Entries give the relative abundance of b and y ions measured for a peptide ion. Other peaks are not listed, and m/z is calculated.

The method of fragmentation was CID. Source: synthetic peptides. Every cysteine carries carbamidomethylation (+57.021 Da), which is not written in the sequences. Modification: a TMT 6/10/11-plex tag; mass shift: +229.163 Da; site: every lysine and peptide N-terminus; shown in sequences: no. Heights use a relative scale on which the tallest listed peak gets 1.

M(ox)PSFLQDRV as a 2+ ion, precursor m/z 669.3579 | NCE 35
- 274.187 [0.554] "y2"
- 377.206 [0.431] "b1"
- 389.214 [0.031] "y3"
- 517.273 [0.031] "y4"
- 561.290 [0.046] "b3"
- 610.818 [0.338] "b8^2"
- 630.357 [0.046] "y5"
- 708.359 [0.108] "b4"
- 777.425 [0.046] "y6"
- 821.443 [0.092] "b5"
- 864.457 [0.031] "y7"
- 949.501 [0.077] "b6"
- 961.510 [1.000] "y8"
- 1064.528 [0.431] "b7"

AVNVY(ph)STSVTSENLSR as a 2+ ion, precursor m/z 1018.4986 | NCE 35
- 301.207 [0.270] "b1"
- 375.235 [0.080] "y3"
- 400.276 [0.640] "b2"
- 489.278 [0.480] "y4"
- 496.754 [0.020] "y9^2"
- 514.319 [0.870] "b3"
- 547.278 [0.020] "y10^2"
- 590.794 [0.010] "y11^2"
- 613.387 [0.600] "b4"
- 618.321 [0.160] "y5"
- 705.353 [0.470] "y6"
- 761.843 [0.020] "y13^2"
- 806.400 [1.000] "y7"
- 818.864 [0.010] "y14^2"
- 856.417 [0.370] "b5"
- 868.399 [0.010] "y15^2"
- 905.469 [0.360] "y8"
- 943.449 [0.210] "b6"
- 992.501 [0.760] "y9"
- 1044.496 [0.130] "b7"
- 1093.548 [0.250] "y10"
- 1131.528 [0.070] "b8"
- 1180.580 [0.510] "y11"
- 1230.597 [0.210] "b9"
- 1331.645 [0.060] "b10"
- 1418.677 [0.020] "b11"
- 1423.610 [0.650] "y12"
- 1522.678 [0.460] "y13"
- 1547.719 [0.200] "b12"
- 1636.721 [0.770] "y14"
- 1661.762 [0.110] "b13"
- 1735.790 [0.340] "y15"
- 1774.846 [0.070] "b14"
- 1861.878 [0.110] "b15"

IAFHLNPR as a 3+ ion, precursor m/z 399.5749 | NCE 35
- 175.119 [0.060] "y1"
- 272.172 [0.170] "y2"
- 318.682 [0.250] "y5^2"
- 343.254 [0.050] "b1"
- 349.713 [0.920] "b4^2"
- 386.215 [0.480] "y3"
- 392.217 [0.050] "y6^2"
- 406.255 [0.050] "b5^2"
- 414.291 [0.150] "b2"
- 427.735 [0.050] "y7^2"
- 463.276 [0.120] "b6^2"
- 499.299 [1.000] "y4"
- 511.803 [0.020] "b7^2"
- 561.360 [0.940] "b3"
- 636.358 [0.060] "y5"
- 698.419 [0.080] "b4"

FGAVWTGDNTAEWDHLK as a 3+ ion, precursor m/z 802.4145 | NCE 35
- 245.184 [0.012] "y2^2"
- 313.713 [0.415] "y3^2"
- 371.226 [0.098] "y4^2"
- 376.276 [1.000] "y1"
- 377.239 [0.268] "b1"
- 434.260 [0.122] "b2"
- 464.266 [0.244] "y5^2"
- 489.360 [0.744] "y2"
- 505.297 [0.305] "b3"
- 528.787 [0.488] "y6^2"
- 564.306 [0.207] "y7^2"
- 604.366 [0.622] "b4"
- 614.830 [0.244] "y8^2"
- 626.419 [0.695] "y3"
- 671.851 [0.695] "y9^2"
- 729.365 [0.219] "y10^2"
- 741.446 [0.634] "y4"
- 757.875 [0.354] "y11^2"
- 790.445 [0.915] "b5"
- 808.399 [0.085] "y12^2"
- 891.493 [0.281] "b6"
- 901.439 [0.305] "y13^2"
- 927.525 [0.500] "y5"
- 948.514 [0.098] "b7"
- 950.973 [0.195] "y14^2"
- 958.942 [0.317] "b15^2"
- 986.492 [0.085] "y15^2"
- 1015.003 [0.329] "y16^2"
- 1056.568 [0.305] "y6"
- 1063.541 [0.549] "b8"
- 1127.605 [0.281] "y7"
- 1177.584 [0.110] "b9"
- 1228.652 [0.159] "y8"
- 1278.632 [0.110] "b10"
- 1342.695 [0.024] "y9"
- 1349.669 [0.110] "b11"
- 1478.711 [0.244] "b12"
- 1514.744 [0.024] "y11"
- 1615.791 [0.024] "y12"
- 1664.791 [0.061] "b13"
- 1779.818 [0.159] "b14"
- 1801.871 [0.012] "y13"

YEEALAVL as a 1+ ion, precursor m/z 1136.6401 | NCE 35
- 393.234 [0.020] "b1"
- 522.276 [0.060] "b2"
- 651.319 [0.150] "b3"
- 722.356 [0.290] "b4"
- 835.440 [0.540] "b5"
- 906.477 [1.000] "b6"
- 1005.545 [0.980] "b7"

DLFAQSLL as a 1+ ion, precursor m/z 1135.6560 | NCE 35
- 345.197 [0.136] "b1"
- 458.281 [0.216] "b2"
- 605.350 [0.568] "b3"
- 676.387 [0.511] "b4"
- 804.445 [0.977] "b5"
- 891.477 [1.000] "b6"
- 1004.561 [0.864] "b7"

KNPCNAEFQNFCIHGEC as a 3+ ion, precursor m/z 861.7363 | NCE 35
- 351.239 [0.064] "b2^2"
- 365.113 [0.032] "y3"
- 399.766 [0.016] "b3^2"
- 479.781 [0.064] "b4^2"
- 502.171 [0.302] "y4"
- 536.802 [0.254] "b5^2"
- 572.321 [0.159] "b6^2"
- 587.428 [0.079] "b1"
- 615.255 [0.095] "y5"
- 636.842 [0.572] "b7^2"
- 656.266 [0.032] "y10^2"
- 701.471 [0.111] "b2"
- 710.376 [0.238] "b8^2"
- 720.787 [0.032] "y11^2"
- 756.306 [0.032] "y12^2"
- 774.406 [0.460] "b9^2"
- 775.286 [0.159] "y6"
- 798.524 [0.048] "b3"
- 813.327 [0.032] "y13^2"
- 831.427 [0.778] "b10^2"
- 904.961 [0.540] "b11^2"
- 922.355 [0.079] "y7"
- 941.869 [0.032] "y15^2"
- 958.554 [0.016] "b4"
- 984.977 [1.000] "b12^2"
- 1036.397 [0.079] "y8"
- 1041.519 [0.841] "b13^2"
- 1072.597 [0.032] "b5"
- 1110.048 [0.079] "b14^2"
- 1138.559 [0.016] "b15^2"
- 1143.635 [0.032] "b6"
- 1164.456 [0.016] "y9"
- 1203.080 [0.032] "b16^2"
- 1272.677 [0.048] "b7"
- 1311.525 [0.095] "y10"
- 1419.745 [0.032] "b8"
- 1440.567 [0.032] "y11"
- 1511.604 [0.016] "y12"
- 1625.647 [0.016] "y13"

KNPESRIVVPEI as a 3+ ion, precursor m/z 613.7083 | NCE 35
- 294.218 [0.030] "b1^2"
- 351.239 [0.080] "b2^2"
- 358.197 [0.150] "y3"
- 457.266 [0.020] "y4"
- 464.287 [0.070] "b4^2"
- 507.803 [0.010] "b5^2"
- 556.334 [0.020] "y5"
- 569.827 [0.720] "y10^2"
- 585.853 [0.040] "b6^2"
- 587.428 [0.020] "b1"
- 642.395 [0.080] "b7^2"
- 691.930 [0.550] "b8^2"
- 701.471 [0.020] "b2"
- 741.464 [1.000] "b9^2"
- 789.990 [0.010] "b10^2"
- 854.512 [0.160] "b11^2"
- 912.551 [0.040] "y8"
- 927.566 [0.030] "b4"
- 1138.647 [0.020] "y10"
- 1252.690 [0.010] "y11"

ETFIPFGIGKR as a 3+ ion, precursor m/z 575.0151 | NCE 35
- 175.119 [0.050] "y1"
- 295.203 [0.020] "y3^2"
- 351.745 [0.050] "y4^2"
- 359.213 [0.190] "b1"
- 380.256 [0.090] "y5^2"
- 453.790 [0.030] "y6^2"
- 460.260 [0.160] "b2"
- 502.316 [0.540] "y7^2"
- 532.377 [0.010] "y2"
- 558.858 [0.160] "y8^2"
- 589.398 [0.110] "y3"
- 607.329 [0.580] "b3"
- 632.392 [0.140] "y9^2"
- 682.916 [0.840] "y10^2"
- 702.482 [0.050] "y4"
- 720.413 [1.000] "b4"
- 759.504 [0.110] "y5"
- 774.963 [0.590] "b10^2"
- 817.466 [0.010] "b5"
- 906.572 [0.060] "y6"
- 964.534 [0.050] "b6"
- 1003.625 [0.500] "y7"
- 1021.556 [0.140] "b7"
- 1116.709 [0.030] "y8"
- 1134.640 [0.020] "b8"

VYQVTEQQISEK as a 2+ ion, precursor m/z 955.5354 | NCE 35
- 329.239 [0.360] "b1"
- 376.276 [0.360] "y1"
- 492.302 [0.310] "b2"
- 505.318 [0.170] "y2"
- 592.350 [0.900] "y3"
- 620.361 [0.860] "b3"
- 705.434 [0.400] "y4"
- 719.429 [0.710] "b4"
- 791.420 [0.030] "y11^2"
- 820.477 [0.320] "b5"
- 833.493 [0.300] "y5"
- 949.519 [0.060] "b6"
- 961.552 [0.110] "y6"
- 1077.578 [0.310] "b7"
- 1090.594 [0.340] "y7"
- 1191.642 [1.000] "y8"
- 1205.636 [0.450] "b8"
- 1290.710 [0.470] "y9"
- 1318.720 [0.540] "b9"
- 1405.752 [0.180] "b10"
- 1418.769 [0.230] "y10"
- 1534.795 [0.210] "b11"
- 1581.832 [0.620] "y11"